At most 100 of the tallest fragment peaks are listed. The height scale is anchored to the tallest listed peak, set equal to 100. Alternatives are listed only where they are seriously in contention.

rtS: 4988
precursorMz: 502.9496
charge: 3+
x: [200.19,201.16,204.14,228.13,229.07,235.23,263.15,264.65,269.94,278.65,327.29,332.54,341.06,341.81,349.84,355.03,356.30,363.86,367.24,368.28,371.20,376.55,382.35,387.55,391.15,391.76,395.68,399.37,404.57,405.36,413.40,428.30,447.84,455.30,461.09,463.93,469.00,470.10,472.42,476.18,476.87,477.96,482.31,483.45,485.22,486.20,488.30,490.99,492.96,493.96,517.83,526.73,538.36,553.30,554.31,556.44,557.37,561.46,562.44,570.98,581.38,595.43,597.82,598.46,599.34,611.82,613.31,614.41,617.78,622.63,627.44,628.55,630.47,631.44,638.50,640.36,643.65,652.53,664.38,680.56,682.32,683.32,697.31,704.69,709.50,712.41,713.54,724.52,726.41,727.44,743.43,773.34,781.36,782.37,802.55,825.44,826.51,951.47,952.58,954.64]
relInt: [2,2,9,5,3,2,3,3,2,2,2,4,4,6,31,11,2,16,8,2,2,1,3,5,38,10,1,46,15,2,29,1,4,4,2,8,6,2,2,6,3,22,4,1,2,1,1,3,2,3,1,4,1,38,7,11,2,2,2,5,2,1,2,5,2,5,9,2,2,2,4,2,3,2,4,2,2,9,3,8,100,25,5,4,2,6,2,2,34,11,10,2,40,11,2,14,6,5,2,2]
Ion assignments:
mz,ion
204.14,y2 +GK
367.24,y3 +Y
553.30,y4 +W
682.32,y5 +E
781.36,y6 +V
391.15,y6++
447.84,y7++ +L
951.47,y8 +G
526.73,y9++ +T
228.13,b2 +VK
455.30,b4 +NI
556.44,b5 +T
613.31,b6 +G
726.41,b7 +L
363.86,b7++
825.44,b8 +V
413.40,b8++
477.96,b9++ +E
652.53,b11++ +WY
200.19,a2
368.28,y3 13C
554.31,y4 13C
557.37,b5 13C
614.41,b6 13C
683.32,y5 13C
727.44,b7 13C
782.37,y6 13C
826.51,b8 13C
952.58,y8 13C
Assignment: VKNITGLVEWYGK
Estimated probability: 99%
Close rivals: n/a
Mods: none | Chemical formula: C71H111N17O19 | Error: +1.8 ppm | Cleavages seen: 9 of 12 | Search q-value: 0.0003 | Observed mass: 1505.827 Da

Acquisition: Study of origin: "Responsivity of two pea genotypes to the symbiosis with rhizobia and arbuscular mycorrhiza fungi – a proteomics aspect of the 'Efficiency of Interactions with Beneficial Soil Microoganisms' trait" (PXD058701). Sample organism: Lathyrus oleraceus. The study compares root proteome responses of a highly symbiotically responsive pea genotype (k-8274) and a low-responsive genotype (k-3358) grown in non-sterile soil. Plants were left uninoculated, given mineral nitrogen, inoculated with rhizobia, or co-inoculated with rhizobia and arbuscular mycorrhizal fungi, and roots were harvested after four weeks. This deposit holds only a subset of runs (control and rhizobia plus AMF). Recorded for this sample: strain: k-3358 (low responsive); material: root; treatment: non-inoculated control; time: 4 weeks growth; medium: non-sterile soil. Protease used: trypsin. Fragmentation by CID; spectra measured on LTQ Orbitrap. The fragment scans are low resolution (about ±0.5 m/z).